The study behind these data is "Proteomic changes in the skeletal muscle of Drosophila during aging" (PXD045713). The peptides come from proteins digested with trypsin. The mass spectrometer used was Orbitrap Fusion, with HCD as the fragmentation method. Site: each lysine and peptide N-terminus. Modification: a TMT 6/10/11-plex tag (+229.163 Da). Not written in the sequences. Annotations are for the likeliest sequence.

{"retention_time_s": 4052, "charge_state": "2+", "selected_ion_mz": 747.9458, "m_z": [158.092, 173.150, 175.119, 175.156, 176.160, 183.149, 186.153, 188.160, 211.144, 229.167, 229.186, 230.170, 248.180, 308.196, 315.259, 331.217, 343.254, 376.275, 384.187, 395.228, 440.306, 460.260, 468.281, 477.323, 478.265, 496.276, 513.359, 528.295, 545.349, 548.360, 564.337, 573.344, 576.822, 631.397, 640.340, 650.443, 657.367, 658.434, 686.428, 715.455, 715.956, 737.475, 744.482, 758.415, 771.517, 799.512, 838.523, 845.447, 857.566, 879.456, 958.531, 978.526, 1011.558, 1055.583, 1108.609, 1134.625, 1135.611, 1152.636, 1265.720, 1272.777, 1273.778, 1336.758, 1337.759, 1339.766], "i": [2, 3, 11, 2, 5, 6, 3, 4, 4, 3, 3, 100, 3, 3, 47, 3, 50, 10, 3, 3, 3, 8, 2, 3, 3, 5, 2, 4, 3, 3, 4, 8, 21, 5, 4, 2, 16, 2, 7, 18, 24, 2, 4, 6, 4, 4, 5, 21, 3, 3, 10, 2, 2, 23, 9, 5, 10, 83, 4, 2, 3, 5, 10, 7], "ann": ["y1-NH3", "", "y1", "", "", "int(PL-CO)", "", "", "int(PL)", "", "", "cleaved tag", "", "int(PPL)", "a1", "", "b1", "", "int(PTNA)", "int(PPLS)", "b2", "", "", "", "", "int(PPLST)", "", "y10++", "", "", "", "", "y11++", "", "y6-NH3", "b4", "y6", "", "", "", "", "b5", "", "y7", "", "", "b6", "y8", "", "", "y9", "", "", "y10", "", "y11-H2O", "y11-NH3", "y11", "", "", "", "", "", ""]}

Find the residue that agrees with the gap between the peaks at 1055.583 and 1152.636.
Measured gap 97.053 versus residue mass 97.053: a match to proline (P).

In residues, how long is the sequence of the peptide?
The peptide is 12 residues long.

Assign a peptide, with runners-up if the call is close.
{"LPPLSTPTNAVR": "99%"}

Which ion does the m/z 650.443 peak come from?
m/z 650.443 is due to b4, that is, the first 4 residues (LPPL), charge 1+.

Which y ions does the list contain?
y1, y6, y7, y8, y9, y10 and y11.